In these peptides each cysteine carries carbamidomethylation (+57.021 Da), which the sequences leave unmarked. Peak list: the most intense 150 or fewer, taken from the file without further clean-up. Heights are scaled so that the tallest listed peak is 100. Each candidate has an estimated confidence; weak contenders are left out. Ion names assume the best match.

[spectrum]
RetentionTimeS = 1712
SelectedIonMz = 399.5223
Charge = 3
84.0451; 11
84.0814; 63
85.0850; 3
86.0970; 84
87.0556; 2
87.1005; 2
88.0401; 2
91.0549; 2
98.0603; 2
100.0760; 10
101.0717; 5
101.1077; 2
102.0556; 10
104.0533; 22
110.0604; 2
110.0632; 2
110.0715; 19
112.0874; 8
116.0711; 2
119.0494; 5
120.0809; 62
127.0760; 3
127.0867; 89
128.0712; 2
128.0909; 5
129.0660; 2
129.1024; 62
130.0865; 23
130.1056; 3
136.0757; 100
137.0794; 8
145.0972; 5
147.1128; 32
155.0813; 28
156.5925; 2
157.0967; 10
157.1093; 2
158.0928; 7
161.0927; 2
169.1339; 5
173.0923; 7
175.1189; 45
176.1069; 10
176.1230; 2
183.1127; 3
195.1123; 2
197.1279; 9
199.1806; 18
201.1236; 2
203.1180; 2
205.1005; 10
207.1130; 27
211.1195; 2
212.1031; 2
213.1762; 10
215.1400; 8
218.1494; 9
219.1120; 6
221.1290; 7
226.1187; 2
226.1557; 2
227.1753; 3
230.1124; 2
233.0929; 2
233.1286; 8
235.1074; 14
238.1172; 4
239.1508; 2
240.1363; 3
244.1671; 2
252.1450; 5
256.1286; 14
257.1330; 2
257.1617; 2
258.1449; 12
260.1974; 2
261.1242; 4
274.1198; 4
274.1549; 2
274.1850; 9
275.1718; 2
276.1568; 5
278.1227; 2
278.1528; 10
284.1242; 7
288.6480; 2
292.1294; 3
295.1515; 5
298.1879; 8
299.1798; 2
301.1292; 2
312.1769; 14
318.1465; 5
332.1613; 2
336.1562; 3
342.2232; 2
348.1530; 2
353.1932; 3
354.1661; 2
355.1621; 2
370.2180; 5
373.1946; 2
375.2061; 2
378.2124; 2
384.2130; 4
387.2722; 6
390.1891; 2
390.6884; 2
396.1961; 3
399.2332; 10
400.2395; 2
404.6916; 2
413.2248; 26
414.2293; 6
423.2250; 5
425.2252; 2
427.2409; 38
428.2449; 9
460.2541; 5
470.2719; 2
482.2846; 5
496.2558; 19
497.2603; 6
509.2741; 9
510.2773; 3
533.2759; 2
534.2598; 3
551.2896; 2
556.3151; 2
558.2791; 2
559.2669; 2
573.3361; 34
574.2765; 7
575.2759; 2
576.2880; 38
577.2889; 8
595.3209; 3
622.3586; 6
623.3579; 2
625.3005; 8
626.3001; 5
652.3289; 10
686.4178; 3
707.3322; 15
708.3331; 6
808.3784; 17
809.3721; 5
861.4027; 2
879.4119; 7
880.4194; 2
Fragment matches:
y1 +R 175.1189
y2 +H 312.1769
y2(2+) 156.5925
y3 +T 413.2248
y3(2+) 207.1130
y4 +Y 576.2880
y4(2+) 288.6480
y5 +M 707.3322
y5(2+) 354.1661
y6 +T 808.3784
y6(2+) 404.6916
y7 +A 879.4119
b2 +GP 155.0813
b3 +Y 318.1465
y1-18 157.1093
y1-17 158.0928
y2-17 295.1515
y3-17 396.1961
y4-18 558.2791
y4-17 559.2669
y7-18 861.4027
a2 127.0867
int(PYA) 332.1613
int(YAT) 336.1562
Imm-M 104.0533
Imm-H 110.0715
Imm-R-17 112.0874
Imm-Y 136.0757
a2+i 128.0909
Imm-Y+i 137.0794
y1+i 176.1230
y3+i 414.2293
y4+i 577.2889
y5+i 708.3331
y7+i 880.4194
Plausible peptides:
  GPYATMYTHR - very strong
Monoisotopic mass: 1195.5444 Da | Explained intensity: 37% | From protein: methylmalonyl-CoA mutase (DPMN_058799, A0A9D4C2V9) | Residues: 102-111 | Precursor neutral mass: 1195.545 Da

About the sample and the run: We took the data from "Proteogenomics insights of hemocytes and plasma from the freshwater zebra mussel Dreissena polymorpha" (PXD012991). The sample was prepared from Dreissena polymorpha. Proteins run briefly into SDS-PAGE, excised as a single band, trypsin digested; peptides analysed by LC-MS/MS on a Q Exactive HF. Digestion of the proteins employed trypsin.